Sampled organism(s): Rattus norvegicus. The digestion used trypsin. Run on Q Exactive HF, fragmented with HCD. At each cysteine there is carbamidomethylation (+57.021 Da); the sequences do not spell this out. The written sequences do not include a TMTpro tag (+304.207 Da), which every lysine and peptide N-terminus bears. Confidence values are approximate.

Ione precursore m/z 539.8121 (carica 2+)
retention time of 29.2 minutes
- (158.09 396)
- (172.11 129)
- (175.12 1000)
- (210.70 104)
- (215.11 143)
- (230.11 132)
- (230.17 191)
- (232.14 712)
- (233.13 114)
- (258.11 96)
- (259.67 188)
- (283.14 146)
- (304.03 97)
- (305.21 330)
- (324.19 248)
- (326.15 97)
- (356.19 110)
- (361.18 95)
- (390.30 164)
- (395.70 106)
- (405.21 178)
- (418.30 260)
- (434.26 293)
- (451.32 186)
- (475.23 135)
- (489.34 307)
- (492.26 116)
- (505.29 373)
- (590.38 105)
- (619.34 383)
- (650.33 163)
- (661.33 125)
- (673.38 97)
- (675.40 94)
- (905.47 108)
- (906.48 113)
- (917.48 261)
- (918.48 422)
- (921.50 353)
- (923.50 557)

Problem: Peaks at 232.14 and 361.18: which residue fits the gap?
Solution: Taking the difference yields 129.04, in agreement with glutamate (E), residue mass 129.04.

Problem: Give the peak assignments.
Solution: 175.12 y1 +R | 232.14 y2 +G | 361.18 y3 +E | 661.33 y6 +ATQ | 418.30 b1 +I | 489.34 b2 +A | 590.38 b3 +T | 158.09 y1-NH3 | 215.11 y2-NH3 | 390.30 a1 | 305.21 tag ion

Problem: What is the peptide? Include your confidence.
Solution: IATQEGR
Confidence: high, 99%

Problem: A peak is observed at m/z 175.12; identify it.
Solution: At m/z 175.12 the ion is y1, which denotes the last residue (R), charge 1+.